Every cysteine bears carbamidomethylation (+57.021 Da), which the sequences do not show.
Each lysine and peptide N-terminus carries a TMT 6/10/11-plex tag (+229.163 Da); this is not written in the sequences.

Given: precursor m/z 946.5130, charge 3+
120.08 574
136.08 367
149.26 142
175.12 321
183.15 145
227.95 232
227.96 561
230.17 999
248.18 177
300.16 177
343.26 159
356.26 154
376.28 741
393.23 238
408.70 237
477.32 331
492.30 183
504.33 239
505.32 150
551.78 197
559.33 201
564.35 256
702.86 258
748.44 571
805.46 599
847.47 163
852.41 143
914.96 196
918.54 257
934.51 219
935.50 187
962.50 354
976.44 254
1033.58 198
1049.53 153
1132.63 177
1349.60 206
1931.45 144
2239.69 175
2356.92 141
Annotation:
376.28,y(1) +K
477.32,y(2) +T
564.35,y(3) +S
748.44,y(5) +PS
805.46,y(6) +G
918.54,y(7) +L
1033.58,y(8) +D
559.33,b(3) +DTL
962.50,b(7)
1049.53,b(8) +S
230.17,whole tag
Candidate: DTLTSSQSAGNLLSSLDLGPSSTK (confidence 90%)
Error: +3.5 ppm
Share of listed intensity explained: 42%
Backbone bonds with an ion: 10 of 23
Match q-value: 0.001
Protein match: Protein outspread (osp, Q27421)
Protein positions: 234-257
Protein's organism: Drosophila melanogaster
Neutral mass: 2836.517 Da
Stretches of unproven order: D1-L3, T4-Q7, A9-L16, P20-S21

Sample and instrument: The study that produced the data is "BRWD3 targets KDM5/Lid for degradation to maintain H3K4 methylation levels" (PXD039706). The sample analysed here came from Drosophila melanogaster. Conditions of this sample: material: embryos; time: 18-24 h after egg laying; extract: anti-HA immunoprecipitation; mixed conditions: BRWD3-HA IP and Oregon-R control IP, 3 replicates each. Enzyme used for proteolysis: trypsin. The measurements used Orbitrap Fusion as the mass spectrometer and HCD for fragmentation.